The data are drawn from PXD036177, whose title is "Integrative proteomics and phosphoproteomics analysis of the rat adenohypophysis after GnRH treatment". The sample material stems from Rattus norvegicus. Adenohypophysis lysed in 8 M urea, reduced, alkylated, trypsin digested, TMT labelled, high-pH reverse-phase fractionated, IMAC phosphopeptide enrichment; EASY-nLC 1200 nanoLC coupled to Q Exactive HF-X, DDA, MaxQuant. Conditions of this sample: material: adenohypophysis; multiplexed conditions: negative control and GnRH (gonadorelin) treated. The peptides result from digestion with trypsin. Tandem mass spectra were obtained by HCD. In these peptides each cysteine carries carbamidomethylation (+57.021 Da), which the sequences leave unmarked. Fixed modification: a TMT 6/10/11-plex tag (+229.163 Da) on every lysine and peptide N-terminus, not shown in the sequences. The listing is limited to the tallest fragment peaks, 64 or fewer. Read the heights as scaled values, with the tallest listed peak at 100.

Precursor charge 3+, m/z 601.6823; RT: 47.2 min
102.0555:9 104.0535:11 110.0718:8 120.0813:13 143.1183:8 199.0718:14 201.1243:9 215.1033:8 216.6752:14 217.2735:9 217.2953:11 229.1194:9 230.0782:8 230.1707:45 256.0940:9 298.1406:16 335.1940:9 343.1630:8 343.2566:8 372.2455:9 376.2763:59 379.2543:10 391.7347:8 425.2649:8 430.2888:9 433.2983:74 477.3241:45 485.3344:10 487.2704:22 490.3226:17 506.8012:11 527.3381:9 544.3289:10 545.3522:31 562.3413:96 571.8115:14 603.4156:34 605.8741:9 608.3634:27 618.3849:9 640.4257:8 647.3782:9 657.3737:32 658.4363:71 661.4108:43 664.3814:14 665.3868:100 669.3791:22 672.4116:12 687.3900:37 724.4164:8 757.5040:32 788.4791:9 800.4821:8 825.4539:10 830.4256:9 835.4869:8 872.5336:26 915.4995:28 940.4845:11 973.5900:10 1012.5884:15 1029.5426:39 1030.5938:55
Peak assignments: 102.0555 [imm. E], 230.1707 [cleaved tag], 343.1630 [internal-LDN], 372.2455 [b2], 376.2763 [y1], 433.2983 [y2], 487.2704 [b3], 544.3289 [y3-18], 562.3413 [y3], 661.4108 [y4], 669.3791 [b5-18], 687.3900 [b5], 915.4995 [b7], 1029.5426 [b8]
Top hit: AADISLDNLVEGK (0.99)
Mods: only the fixed ones; Formula: C73[13C]8H137N17[15N]2O26; Observed mass: 1802.025 Da; Order not shown by the fragments: A1-A2, I4-S5, L6-D7